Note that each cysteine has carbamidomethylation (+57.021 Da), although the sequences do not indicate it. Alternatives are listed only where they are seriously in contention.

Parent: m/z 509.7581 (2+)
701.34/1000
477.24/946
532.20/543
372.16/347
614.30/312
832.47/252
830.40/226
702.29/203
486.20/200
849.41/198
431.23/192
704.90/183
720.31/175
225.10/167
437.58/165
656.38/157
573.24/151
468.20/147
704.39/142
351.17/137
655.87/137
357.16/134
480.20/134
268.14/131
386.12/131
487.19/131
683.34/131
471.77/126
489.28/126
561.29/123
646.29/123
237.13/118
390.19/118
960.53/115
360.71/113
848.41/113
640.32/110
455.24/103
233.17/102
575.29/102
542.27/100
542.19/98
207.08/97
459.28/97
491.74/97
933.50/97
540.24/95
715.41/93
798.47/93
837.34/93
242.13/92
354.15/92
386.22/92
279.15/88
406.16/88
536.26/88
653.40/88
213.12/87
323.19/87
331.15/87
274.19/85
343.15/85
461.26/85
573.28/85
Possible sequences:
1) GLFSHCLGK | 0.99
Backbone bonds with an ion: 5 of 8; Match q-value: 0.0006; From protein: Uncharacterized LOC116054692 (LOC116054692, A0A8C9Y2M6); Precursor neutral mass: 1017.502 Da; Order not fixed by the main ion series: G1-L2, L7-K9
Peaks accounted for:
701.34/1000 y_6
477.24/946 y_4
532.20/543 internal FSHC
372.16/347 internal FSH
614.30/312 y_5
832.47/252 ?
830.40/226 y_7-H2O
702.29/203 b_6
486.20/200 ?
849.41/198 ?
431.23/192 ?
704.90/183 ?
720.31/175 ?
225.10/167 ?
437.58/165 ?
656.38/157 ?
573.24/151 ?
468.20/147 internal HCLG
704.39/142 ?
351.17/137 y_6²⁺
655.87/137 ?
357.16/134 ?
480.20/134 ?
268.14/131 ?
386.12/131 ?
487.19/131 ?
683.34/131 ?
471.77/126 ?
489.28/126 ?
561.29/123 ?
646.29/123 ?
237.13/118 ?
390.19/118 ?
960.53/115 ?
360.71/113 ?
848.41/113 y_7
640.32/110 ?
455.24/103 ?
233.17/102 ?
575.29/102 ?
542.27/100 b_5
542.19/98 ?
207.08/97 ?
459.28/97 ?
491.74/97 ?
933.50/97 ?
540.24/95 ?
715.41/93 ?
798.47/93 ?
837.34/93 ?
242.13/92 ?
354.15/92 ?
386.22/92 ?
279.15/88 ?
406.16/88 ?
536.26/88 ?
653.40/88 ?
213.12/87 ?
323.19/87 ?
331.15/87 ?
274.19/85 ?
343.15/85 ?
461.26/85 ?
573.28/85 ?

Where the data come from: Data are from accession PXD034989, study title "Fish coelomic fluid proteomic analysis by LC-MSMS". Proteins were digested with trypsin. Tandem mass spectra were obtained on timsTOF Pro.